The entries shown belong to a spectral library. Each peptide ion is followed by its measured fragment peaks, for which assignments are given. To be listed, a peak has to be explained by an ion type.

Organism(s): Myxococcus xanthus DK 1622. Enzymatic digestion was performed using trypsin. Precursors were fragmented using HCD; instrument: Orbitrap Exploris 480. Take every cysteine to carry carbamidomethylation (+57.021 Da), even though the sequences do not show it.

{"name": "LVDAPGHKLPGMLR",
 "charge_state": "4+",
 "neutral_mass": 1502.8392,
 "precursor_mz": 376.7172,
 "peaks": [[266.163,0.11,"int HK"],[287.162,0.66,"y5++"],[288.201,0.17,"y2+"],[292.142,0.14,"int PGH"],[317.857,0.08,"y8+++"],[369.215,0.70,"y10+++"],[392.894,0.09,"y11+++"],[419.247,0.08,"y3+"],[420.238,0.23,"int PGHK"],[431.240,0.06,"y12+++"],[436.267,0.07,"int GHKL"],[504.792,0.19,"y9++"],[533.317,0.15,"int PGHKL"],[553.319,0.93,"y10++"],[573.318,1.00,"y5+"],[588.841,0.29,"y11++"],[646.350,0.47,"y12++"],[686.403,0.42,"y6+"],[814.499,0.27,"y7+"]]}
Probability correct: 99%

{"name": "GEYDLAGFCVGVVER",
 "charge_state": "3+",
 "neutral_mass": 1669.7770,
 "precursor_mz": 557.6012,
 "peaks": [[304.162,0.06,"y2+"],[357.176,0.05,"int DLAG"],[365.127,0.04,"int GFC"],[386.204,0.04,"y3-NH3+"],[392.182,0.04,"int YDL"],[403.231,0.20,"y3+"],[465.168,0.04,"b4+"],[502.300,0.13,"y4+"],[559.319,1.00,"y5+"],[578.250,0.07,"b5+"],[658.391,0.39,"y6+"],[706.309,0.10,"b7+"],[818.422,0.25,"y7+"],[1022.515,0.15,"y9+"],[1093.547,0.06,"y10+"]]}
Probability correct: 99%

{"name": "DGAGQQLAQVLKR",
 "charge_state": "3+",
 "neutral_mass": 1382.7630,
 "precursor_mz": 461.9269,
 "peaks": [[257.127,0.08,"int QQ"],[303.214,0.14,"y2+"],[313.705,0.08,"y5-NH3++"],[314.145,0.21,"int GQQ"],[357.734,0.29,"y6++"],[414.277,0.26,"y7++"],[416.299,0.28,"y3+"],[469.794,0.53,"y8-NH3++"],[478.308,0.37,"y8++"],[515.365,0.32,"y4+"],[533.825,0.34,"y9-NH3++"],[542.337,0.09,"y9++"],[562.333,0.34,"y10-NH3++"],[570.846,1.00,"y10++"],[606.366,0.30,"y11++"],[643.423,0.40,"y5+"],[714.462,0.74,"y6+"],[827.547,0.43,"y7+"],[955.609,0.34,"y8+"]]}
Probability correct: 99%

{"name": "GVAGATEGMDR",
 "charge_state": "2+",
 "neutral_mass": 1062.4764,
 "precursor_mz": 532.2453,
 "peaks": [[257.160,0.06,"a4+"],[285.155,0.09,"b4+"],[290.146,0.04,"y2+"],[301.151,0.05,"int AGAT"],[328.198,0.13,"a5+"],[354.652,0.06,"y6++"],[356.193,0.07,"b5+"],[381.167,0.09,"y7-H2O++"],[390.170,0.04,"y7++"],[409.676,0.11,"y8-H2O++"],[439.231,0.04,"b6-H2O+"],[445.194,0.23,"y9-H2O++"],[454.198,0.06,"y9++"],[478.208,0.50,"y4+"],[523.240,0.11,"prec-H2O++"],[607.250,0.37,"y5+"],[708.298,0.78,"y6+"],[779.334,0.32,"y7+"],[818.350,0.06,"y8-H2O+"],[836.355,0.93,"y8+"],[907.393,1.00,"y9+"]]}
Probability correct: 99%